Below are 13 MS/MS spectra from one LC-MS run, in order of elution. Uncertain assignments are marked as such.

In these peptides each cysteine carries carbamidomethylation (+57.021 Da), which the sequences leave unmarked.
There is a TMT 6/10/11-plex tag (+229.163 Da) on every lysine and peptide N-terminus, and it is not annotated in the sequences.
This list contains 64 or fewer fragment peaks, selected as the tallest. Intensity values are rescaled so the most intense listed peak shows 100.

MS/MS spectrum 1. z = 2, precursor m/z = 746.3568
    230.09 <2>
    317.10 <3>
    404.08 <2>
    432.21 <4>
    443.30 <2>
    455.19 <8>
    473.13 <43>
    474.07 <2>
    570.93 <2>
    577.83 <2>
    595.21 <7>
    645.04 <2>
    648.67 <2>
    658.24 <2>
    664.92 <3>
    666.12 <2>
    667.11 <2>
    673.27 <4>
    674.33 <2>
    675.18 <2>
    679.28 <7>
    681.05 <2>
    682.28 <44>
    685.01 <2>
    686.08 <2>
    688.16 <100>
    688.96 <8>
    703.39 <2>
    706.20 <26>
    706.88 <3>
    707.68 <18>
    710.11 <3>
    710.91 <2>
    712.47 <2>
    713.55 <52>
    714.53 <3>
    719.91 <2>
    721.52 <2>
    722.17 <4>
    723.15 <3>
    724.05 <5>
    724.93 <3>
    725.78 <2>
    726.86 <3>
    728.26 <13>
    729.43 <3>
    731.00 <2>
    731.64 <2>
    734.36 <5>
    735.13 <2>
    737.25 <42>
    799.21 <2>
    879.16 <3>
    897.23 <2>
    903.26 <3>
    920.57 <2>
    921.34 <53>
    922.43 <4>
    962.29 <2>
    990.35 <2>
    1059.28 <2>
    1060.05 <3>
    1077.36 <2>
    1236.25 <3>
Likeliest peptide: SSS(+79.97)PTQYGLSR
How sure: 98%
Formula: C57[13C]4H100N16[15N]O24P | Backbone bonds with an ion: 4 of 10 | From protein: Mitogen-activated protein kinase kinase kinase 20 (Map3k20, Q9ESL4)
Annotation: 432.21 (y4) | 595.21 (y5) | 921.34 (y8) | 317.10 (b1) | 706.20 (y6-NH3) | 990.35 (y9-H3PO4) | 1077.36 (y10-H3PO4) | 473.13 (b3-H3PO4) | 962.29 (b7-H3PO4) | 737.25 (parent-H2O²⁺) | 474.07 (b3-H3PO4 isotope) | 922.43 (y8 isotope)

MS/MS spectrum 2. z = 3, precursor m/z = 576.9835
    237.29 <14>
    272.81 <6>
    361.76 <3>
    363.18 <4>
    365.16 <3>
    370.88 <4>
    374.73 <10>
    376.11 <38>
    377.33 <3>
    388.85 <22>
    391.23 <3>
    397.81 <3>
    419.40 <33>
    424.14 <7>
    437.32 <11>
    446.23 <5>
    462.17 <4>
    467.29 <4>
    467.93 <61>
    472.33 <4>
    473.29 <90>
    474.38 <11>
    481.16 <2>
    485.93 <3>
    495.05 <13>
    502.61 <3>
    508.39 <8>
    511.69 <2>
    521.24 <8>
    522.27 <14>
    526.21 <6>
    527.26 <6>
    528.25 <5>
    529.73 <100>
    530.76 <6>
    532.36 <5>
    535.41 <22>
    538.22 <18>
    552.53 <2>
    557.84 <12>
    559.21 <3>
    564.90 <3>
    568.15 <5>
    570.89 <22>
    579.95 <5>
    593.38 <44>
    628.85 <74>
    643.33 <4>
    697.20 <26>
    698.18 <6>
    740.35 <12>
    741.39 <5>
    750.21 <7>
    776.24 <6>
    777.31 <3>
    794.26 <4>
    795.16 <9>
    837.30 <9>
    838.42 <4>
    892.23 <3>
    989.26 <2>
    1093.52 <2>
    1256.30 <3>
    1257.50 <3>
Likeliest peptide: SEIT(+79.97)PPPPQPK
How sure: 95%
Formula: C70[13C]8H128N15[15N]2O24P | Backbone bonds with an ion: 8 of 10 | From protein: Lipoamide acyltransferase component of branched-chain alpha-keto acid dehydrogenase complex, mitochondrial (Dbt, P53395)
Annotation: 376.11 (y1) | 473.29 (y2) | 237.29 (y2²⁺) | 495.05 (y7²⁺) | 446.23 (b2) | 559.21 (b3) | 740.35 (b4) | 837.30 (b5) | 419.40 (b5²⁺) | 467.93 (b6²⁺) | 564.90 (b8²⁺) | 628.85 (b9²⁺) | 593.38 (y9-H3PO4²⁺) | 467.29 (b7-H3PO4²⁺) | 579.95 (b9-H3PO4²⁺) | 570.89 (parent-H2O³⁺) | 474.38 (y2 isotope) | 741.39 (b4 isotope) | 838.42 (b5 isotope)

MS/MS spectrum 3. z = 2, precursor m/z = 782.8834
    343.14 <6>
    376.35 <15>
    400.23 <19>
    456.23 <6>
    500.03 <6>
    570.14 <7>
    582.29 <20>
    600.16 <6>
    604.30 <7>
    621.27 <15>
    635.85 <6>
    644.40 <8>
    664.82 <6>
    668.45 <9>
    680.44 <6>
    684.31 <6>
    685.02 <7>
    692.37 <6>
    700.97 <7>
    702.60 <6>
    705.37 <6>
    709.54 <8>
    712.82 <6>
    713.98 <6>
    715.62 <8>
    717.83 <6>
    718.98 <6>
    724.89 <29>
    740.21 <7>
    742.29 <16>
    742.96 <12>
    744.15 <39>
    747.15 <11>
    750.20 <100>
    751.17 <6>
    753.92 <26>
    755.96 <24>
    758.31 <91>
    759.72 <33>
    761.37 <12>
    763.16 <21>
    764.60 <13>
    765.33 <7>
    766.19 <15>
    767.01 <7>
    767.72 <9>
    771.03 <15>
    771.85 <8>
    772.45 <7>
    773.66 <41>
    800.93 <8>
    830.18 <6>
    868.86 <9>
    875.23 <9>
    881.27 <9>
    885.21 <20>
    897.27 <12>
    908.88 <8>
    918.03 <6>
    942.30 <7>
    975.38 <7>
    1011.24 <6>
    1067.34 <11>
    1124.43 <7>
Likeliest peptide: LLGS(+79.97)PGSEDGAPR
How sure: 98%
Formula: C60[13C]4H107N17[15N]O25P | Backbone bonds with an ion: 4 of 12 | From protein: (3R)-3-hydroxyacyl-CoA dehydrogenase (Hsd17b8, P50171)
Annotation: 400.23 (y4) | 644.40 (y6) | 885.21 (y9) | 456.23 (b2) | 680.44 (b4) | 582.29 (b4-H3PO4) | 773.66 (parent-H2O²⁺)

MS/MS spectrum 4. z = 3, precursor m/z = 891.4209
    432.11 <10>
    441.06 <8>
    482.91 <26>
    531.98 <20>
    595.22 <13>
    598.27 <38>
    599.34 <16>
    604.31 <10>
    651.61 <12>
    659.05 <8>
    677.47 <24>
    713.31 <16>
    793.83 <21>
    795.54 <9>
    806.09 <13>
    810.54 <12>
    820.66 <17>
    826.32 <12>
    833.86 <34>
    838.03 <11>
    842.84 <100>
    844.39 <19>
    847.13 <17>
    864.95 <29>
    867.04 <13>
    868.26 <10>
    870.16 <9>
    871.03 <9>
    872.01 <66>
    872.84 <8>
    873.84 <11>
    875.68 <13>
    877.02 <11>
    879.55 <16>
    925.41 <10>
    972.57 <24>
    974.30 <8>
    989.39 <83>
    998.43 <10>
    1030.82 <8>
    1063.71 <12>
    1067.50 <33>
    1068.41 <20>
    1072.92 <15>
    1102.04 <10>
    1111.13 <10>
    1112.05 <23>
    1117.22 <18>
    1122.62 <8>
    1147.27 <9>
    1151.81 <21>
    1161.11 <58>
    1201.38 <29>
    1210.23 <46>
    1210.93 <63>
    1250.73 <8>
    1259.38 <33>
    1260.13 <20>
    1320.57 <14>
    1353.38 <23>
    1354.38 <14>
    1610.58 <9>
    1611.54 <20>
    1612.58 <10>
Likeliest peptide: TTPS(+79.97)PLRPPASGSEEENGDSVVH
How sure: 95%
Formula: C106[13C]4H176N30[15N]O44P | Backbone bonds with an ion: 9 of 22 | From protein: LRAT domain containing 1 (Lratd2, D3YXJ5)
Annotation: 441.06 (y4) | 1201.38 (y11) | 1610.58 (y16) | 806.09 (y16²⁺) | 989.39 (y19²⁺) | 1072.92 (y20²⁺) | 432.11 (b2) | 844.39 (b14²⁺) | 1030.82 (b17²⁺) | 1259.38 (b22²⁺) | 595.22 (y6-H2O) | 1122.62 (y22-H3PO4²⁺) | 598.27 (b4-H3PO4) | 482.91 (b7-H3PO4²⁺) | 659.05 (b11-H3PO4²⁺) | 795.54 (b14-H3PO4²⁺) | 1067.50 (b19-H3PO4²⁺) | 1111.13 (b20-H3PO4²⁺) | 599.34 (b4-H3PO4 isotope)

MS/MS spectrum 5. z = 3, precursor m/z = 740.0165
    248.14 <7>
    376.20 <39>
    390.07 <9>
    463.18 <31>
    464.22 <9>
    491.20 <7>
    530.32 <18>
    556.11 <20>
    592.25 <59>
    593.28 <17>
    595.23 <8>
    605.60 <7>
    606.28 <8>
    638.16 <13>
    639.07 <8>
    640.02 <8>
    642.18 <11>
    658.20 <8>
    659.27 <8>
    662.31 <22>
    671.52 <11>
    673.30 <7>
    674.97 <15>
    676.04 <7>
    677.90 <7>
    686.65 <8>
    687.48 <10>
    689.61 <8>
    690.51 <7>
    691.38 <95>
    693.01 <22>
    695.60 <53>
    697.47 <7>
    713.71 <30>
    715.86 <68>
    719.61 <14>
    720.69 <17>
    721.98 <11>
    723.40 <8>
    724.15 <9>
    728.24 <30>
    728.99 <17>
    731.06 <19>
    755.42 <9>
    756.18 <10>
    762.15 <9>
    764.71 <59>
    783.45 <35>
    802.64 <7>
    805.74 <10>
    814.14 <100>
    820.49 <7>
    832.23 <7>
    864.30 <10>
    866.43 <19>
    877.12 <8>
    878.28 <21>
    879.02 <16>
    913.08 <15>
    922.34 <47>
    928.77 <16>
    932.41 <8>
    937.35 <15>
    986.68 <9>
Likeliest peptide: CEENTS(+79.97)PTLDAVESK
How sure: 75%
Could also be: CEENT(+79.97)SPTLDAVESK, probability 20%; CEENTSPT(+79.97)LDAVESK, probability 5%
Positional isomers that this scan does not fully resolve.
From protein: Histone-lysine N-methyltransferase SETD2 (Setd2, E9Q5F9)
Annotation under the best match: 376.20 (y1) | 463.18 (y2) | 592.25 (y3) | 691.38 (y4) | 595.23 (y9²⁺) | 390.07 (b1) | 671.52 (b9²⁺) | 814.14 (b12²⁺) | 878.28 (b13²⁺) | 922.34 (b14²⁺) | 673.30 (y4-H2O) | 932.41 (b6-H3PO4) | 605.60 (b8-H2O²⁺) | 662.31 (b9-H2O²⁺) | 755.42 (b11-H2O²⁺) | 491.20 (a2) | 762.15 (b4 or y5) | 764.71 (b11²⁺ or b12-H3PO4²⁺) | 464.22 (y2 isotope) | 593.28 (y3 isotope)

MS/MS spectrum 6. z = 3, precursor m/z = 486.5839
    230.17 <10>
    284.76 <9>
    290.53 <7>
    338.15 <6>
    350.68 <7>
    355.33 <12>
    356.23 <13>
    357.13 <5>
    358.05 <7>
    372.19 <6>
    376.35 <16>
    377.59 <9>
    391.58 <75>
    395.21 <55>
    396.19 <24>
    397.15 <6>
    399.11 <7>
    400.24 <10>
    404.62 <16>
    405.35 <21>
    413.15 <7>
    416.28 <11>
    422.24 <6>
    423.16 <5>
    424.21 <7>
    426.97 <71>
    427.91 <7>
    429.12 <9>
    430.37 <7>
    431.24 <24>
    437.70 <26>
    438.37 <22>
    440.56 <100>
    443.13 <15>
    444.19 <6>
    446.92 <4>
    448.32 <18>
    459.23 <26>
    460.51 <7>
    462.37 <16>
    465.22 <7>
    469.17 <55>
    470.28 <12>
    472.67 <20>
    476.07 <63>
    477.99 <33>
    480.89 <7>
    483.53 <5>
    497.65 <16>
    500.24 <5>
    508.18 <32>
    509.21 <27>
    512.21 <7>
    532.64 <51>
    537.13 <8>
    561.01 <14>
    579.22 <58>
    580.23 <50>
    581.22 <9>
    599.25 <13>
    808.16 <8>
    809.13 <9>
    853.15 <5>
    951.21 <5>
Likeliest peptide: SLS(+79.97)PGGAALGYR
How sure: 80%
Could also be: S(+79.97)LSPGGAALGYR, probability 10%
Positional isomers that this scan does not fully resolve.
From protein: RNA-binding protein 15 (Rbm15, Q0VBL3)
Annotation under the best match: 338.15 (y2) | 395.21 (y3) | 508.18 (y4) | 579.22 (y5) | 430.37 (b2) | 808.16 (b6) | 404.62 (b6²⁺) | 440.56 (b7²⁺) | 476.07 (b8²⁺) | 532.64 (b9²⁺) | 561.01 (b10²⁺) | 391.58 (b7-H3PO4²⁺) | 426.97 (b8-H3PO4²⁺) | 431.24 (y9²⁺ or b7-H2O²⁺)

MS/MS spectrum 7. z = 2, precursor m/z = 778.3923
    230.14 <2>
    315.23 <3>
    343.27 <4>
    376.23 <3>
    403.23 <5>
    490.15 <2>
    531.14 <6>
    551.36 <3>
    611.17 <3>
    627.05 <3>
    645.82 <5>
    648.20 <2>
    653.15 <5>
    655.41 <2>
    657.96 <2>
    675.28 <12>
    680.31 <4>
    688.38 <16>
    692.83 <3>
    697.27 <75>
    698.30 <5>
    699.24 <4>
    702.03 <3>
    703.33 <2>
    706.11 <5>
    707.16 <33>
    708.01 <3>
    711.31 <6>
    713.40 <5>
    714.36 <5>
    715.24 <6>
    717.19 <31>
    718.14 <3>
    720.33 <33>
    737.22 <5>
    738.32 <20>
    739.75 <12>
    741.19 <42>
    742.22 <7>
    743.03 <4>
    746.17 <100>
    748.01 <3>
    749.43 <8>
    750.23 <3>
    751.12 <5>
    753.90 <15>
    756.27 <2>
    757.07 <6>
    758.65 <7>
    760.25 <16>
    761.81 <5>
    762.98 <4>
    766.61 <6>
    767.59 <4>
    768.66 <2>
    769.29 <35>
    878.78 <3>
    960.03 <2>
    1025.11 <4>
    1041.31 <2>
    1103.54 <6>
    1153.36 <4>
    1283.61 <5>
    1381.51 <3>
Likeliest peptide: IM(+15.99)GTS(+79.97)PLQIDR
How sure: 98%
Formula: C60[13C]4H112N16[15N]O23PS | Backbone bonds with an ion: 5 of 10 | From protein: Carbamoyl-phosphate synthase [ammonia], mitochondrial (Cps1, Q8C196)
Annotation: 403.23 (y3) | 531.14 (y4) | 741.19 (y6) | 343.27 (b1) | 490.15 (b2) | 717.19 (b5-H3PO4) | 1283.61 (b10-H3PO4) | 315.23 (a1) | 769.29 (parent-H2O²⁺) | 718.14 (b5-H3PO4 isotope) | 742.22 (y6 isotope)

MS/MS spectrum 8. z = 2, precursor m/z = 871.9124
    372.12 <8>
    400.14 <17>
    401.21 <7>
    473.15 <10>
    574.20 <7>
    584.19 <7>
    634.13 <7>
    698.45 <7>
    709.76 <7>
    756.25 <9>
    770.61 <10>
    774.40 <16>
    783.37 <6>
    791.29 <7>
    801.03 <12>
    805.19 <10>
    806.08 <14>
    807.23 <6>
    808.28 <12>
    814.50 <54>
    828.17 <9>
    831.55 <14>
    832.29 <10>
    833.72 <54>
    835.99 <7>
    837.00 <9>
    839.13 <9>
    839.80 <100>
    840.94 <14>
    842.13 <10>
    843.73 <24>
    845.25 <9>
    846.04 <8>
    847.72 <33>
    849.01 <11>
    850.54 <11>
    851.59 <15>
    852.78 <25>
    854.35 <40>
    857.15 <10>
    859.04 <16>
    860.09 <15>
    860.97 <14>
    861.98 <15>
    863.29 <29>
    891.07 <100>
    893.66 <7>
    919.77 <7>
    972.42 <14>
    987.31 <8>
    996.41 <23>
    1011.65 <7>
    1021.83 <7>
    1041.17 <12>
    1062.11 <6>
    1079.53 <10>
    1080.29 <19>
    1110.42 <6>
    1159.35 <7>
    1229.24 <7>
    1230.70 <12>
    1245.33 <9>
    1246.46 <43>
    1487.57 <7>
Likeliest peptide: GLPS(+79.97)PYNMSAPGSR
How sure: 60%
Could also be: GLPSPYNMS(+79.97)APGSR, probability 15%; GLPSPYNMSAPGS(+79.97)R, probability 10%
Positional isomers that this scan does not fully resolve.
From protein: Desmoplakin (Dsp, E9Q557)
Annotation under the best match: 574.20 (y6) | 1079.53 (y10) | 1246.46 (y11) | 400.14 (b2) | 372.12 (a2)

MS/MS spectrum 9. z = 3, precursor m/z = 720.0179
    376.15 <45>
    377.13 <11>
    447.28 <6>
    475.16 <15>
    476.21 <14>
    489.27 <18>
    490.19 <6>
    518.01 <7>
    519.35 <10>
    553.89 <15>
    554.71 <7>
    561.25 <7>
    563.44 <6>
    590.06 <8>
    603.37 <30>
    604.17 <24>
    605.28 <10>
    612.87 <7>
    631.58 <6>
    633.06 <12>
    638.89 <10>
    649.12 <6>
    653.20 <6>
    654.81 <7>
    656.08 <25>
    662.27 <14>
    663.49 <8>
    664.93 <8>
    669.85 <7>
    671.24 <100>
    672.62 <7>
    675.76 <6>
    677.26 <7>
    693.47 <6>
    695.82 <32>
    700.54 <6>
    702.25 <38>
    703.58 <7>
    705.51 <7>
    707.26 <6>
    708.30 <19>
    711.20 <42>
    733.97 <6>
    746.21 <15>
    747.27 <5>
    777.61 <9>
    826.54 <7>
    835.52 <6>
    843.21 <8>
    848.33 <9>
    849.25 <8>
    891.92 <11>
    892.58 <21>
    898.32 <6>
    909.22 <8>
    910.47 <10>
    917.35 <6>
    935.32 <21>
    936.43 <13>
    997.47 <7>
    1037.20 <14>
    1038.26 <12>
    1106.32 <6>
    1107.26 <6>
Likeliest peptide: Y(+79.97)SSVYGASVSDEDLK
How sure: 45%
Could also be: YS(+79.97)SVYGASVSDEDLK, probability 25%; YSS(+79.97)VYGASVSDEDLK, probability 20%; YSSVY(+79.97)GASVSDEDLK, probability 10%
Positional isomers that this scan does not fully resolve.
From protein: MICOS complex subunit Mic19 (Chchd3, Q9CRB9)
Annotation under the best match: 376.15 (y1) | 489.27 (y2) | 848.33 (y5) | 935.32 (y6) | 561.25 (y8²⁺) | 843.21 (y14²⁺) | 746.21 (b4) | 909.22 (b5) | 1037.20 (b7) | 519.35 (b7²⁺) | 656.08 (b10²⁺) | 777.61 (b12²⁺) | 891.92 (b14²⁺) | 917.35 (y6-H2O) | 1106.32 (b8-H2O) | 603.37 (b9-H2O²⁺) | 377.13 (y1 isotope) | 490.19 (y2 isotope) | 936.43 (y6 isotope)

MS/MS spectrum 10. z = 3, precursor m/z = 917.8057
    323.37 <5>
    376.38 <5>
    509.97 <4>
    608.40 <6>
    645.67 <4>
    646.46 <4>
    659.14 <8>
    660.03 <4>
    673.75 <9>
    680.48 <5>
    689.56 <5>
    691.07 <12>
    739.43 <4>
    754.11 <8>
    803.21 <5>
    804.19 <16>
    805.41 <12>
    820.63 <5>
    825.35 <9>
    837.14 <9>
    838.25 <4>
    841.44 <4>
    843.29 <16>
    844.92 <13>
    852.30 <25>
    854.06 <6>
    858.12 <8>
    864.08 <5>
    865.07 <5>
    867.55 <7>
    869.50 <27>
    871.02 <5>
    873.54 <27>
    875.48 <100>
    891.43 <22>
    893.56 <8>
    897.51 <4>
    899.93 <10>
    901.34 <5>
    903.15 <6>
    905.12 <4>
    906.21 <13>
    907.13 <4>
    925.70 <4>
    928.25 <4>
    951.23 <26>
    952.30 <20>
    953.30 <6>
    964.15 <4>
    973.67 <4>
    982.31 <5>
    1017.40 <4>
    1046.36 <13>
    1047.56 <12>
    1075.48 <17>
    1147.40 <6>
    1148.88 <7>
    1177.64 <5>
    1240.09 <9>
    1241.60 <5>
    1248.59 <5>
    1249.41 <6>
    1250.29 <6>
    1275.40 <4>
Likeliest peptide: ATCELFPNQSFLASGSS(+79.97)IRK
How sure: 35%
Could also be: ATCELFPNQSFLASGS(+79.97)SIRK, probability 20%; ATCELFPNQS(+79.97)FLASGSSIRK, probability 15%; ATCELFPNQSFLAS(+79.97)GSSIRK, probability 15%
Positional isomers that this scan does not fully resolve.
From protein: Septin-10 (Septin10, Q8C650)
Annotation under the best match: 852.30 (y13²⁺) | 691.07 (b4) | 804.19 (b5) | 951.23 (b6) | 803.21 (y13-H3PO4²⁺) | 843.29 (y13-H2O²⁺) | 1046.36 (y17-H3PO4²⁺) | 952.30 (b6 isotope)

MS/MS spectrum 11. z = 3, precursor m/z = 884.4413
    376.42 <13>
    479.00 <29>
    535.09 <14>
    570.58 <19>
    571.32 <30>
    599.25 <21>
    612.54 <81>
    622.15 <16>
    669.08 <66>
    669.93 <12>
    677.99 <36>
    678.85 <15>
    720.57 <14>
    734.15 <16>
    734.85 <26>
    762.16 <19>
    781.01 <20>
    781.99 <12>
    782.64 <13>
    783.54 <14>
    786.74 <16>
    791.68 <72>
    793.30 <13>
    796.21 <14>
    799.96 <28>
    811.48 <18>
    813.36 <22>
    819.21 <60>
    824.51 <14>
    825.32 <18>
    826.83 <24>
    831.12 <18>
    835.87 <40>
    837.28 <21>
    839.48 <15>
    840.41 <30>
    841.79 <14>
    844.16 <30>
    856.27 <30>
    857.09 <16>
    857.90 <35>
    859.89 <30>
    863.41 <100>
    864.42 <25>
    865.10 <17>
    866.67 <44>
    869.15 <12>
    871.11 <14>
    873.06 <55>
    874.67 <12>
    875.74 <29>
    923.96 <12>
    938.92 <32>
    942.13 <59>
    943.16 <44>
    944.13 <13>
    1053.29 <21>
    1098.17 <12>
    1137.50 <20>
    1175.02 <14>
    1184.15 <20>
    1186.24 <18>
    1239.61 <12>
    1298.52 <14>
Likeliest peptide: QGAIYHGLATLLNQPS(+79.97)PMM(+15.99)QR
How sure: 50%
Could also be: QGAIYHGLATLLNQPS(+79.97)PM(+15.99)MQR, probability 45%
Positional isomers that this scan does not fully resolve.
From protein: Afadin (Afdn, Q9QZQ1)
Annotation under the best match: 942.13 (y7) | 599.25 (b4) | 479.00 (b7²⁺) | 677.99 (b11²⁺) | 1175.02 (b19²⁺) | 612.54 (b10-H2O²⁺) | 669.08 (b11-H2O²⁺) | 938.92 (b16-H3PO4²⁺) | 791.68 (b13²⁺ or y13²⁺) | 943.16 (y7 isotope)

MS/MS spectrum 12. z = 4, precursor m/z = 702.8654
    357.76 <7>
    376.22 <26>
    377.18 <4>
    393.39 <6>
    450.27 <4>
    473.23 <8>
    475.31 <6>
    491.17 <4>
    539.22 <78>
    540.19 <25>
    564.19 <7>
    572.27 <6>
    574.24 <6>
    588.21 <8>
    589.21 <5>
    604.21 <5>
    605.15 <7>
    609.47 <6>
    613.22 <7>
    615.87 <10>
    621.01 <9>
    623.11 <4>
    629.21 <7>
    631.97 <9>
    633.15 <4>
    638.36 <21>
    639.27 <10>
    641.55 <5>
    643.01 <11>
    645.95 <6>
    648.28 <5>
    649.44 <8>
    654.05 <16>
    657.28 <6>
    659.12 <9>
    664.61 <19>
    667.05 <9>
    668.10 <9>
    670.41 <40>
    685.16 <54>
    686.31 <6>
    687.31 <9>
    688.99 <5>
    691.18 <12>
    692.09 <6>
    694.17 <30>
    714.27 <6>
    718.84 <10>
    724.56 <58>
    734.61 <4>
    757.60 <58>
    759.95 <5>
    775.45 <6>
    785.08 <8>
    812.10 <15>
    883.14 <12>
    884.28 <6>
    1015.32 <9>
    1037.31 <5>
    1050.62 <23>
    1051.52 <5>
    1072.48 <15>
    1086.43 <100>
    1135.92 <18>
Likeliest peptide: IGSTT(+79.97)NPFLDIPHDPNAAVYK
How sure: 40%
Could also be: IGS(+79.97)TTNPFLDIPHDPNAAVYK, probability 30%; IGST(+79.97)TNPFLDIPHDPNAAVYK, probability 15%
Positional isomers that this scan does not fully resolve.
From protein: PH and SEC7 domain-containing protein 3 (Psd3, Q2PFD7)
Annotation under the best match: 376.22 (y1) | 539.22 (y2) | 638.36 (y3) | 785.08 (y12²⁺) | 643.01 (y15³⁺) | 588.21 (b4) | 1015.32 (b16²⁺) | 1050.62 (b17²⁺) | 1135.92 (b19²⁺) | 629.21 (b10-H3PO4²⁺) | 1037.31 (b18-H3PO4²⁺) | 1086.43 (b18²⁺ or b19-H3PO4²⁺) | 377.18 (y1 isotope) | 540.19 (y2 isotope) | 639.27 (y3 isotope)

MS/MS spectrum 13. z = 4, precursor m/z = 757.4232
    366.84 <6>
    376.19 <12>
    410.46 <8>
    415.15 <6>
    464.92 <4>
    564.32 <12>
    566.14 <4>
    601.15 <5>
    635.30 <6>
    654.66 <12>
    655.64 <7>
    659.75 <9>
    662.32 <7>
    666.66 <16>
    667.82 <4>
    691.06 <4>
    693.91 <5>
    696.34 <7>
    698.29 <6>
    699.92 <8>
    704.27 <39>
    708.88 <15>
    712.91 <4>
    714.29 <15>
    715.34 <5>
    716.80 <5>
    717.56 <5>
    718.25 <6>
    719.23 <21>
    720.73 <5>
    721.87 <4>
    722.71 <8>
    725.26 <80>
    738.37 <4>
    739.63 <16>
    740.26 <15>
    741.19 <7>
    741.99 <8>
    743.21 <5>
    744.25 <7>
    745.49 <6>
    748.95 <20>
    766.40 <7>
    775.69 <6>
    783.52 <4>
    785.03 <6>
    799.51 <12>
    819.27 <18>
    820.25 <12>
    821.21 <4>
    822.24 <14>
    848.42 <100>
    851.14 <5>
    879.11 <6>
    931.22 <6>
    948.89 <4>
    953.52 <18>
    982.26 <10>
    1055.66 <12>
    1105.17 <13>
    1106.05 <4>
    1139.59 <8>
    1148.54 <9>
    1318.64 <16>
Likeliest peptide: KVS(+79.97)LVLEQMQPLGM(+15.99)VSPASTK
How sure: 85%
Could also be: KVS(+79.97)LVLEQM(+15.99)QPLGMVSPASTK, probability 10%
Positional isomers that this scan does not fully resolve.
Formula: C122[13C]12H232N28[15N]3O40PS2 | Backbone bonds with an ion: 8 of 20 | From protein: Cingulin (Cgn, P59242)
Annotation under the best match: 376.19 (y1) | 564.32 (y3) | 635.30 (y4) | 366.84 (y5²⁺) | 819.27 (y6) | 666.66 (y11²⁺) | 654.66 (b7²⁺) | 848.42 (b10²⁺) | 953.52 (b12²⁺) | 1148.54 (b16²⁺) | 714.29 (y5-H2O) | 1139.59 (b16-NH3²⁺ or b16-H2O²⁺) | 820.25 (y6 isotope)

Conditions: The sample comes from Mus musculus. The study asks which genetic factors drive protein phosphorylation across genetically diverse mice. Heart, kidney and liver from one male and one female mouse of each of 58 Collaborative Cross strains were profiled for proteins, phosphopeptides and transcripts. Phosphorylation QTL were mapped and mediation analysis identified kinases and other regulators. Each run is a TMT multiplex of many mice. Sample conditions: strain: Collaborative Cross strains (mixed in multiplex); material: liver; treatment: fasted 6 hours; extract: Fe-NTA phosphopeptide enrichment; multiplexed samples: male and female mice of 58 Collaborative Cross strains plus pooled reference. The protein sample was treated with trypsin for digestion. The peptide ions were fragmented by CID. Low-resolution MS/MS; allow 0.5 m/z on fragment masses.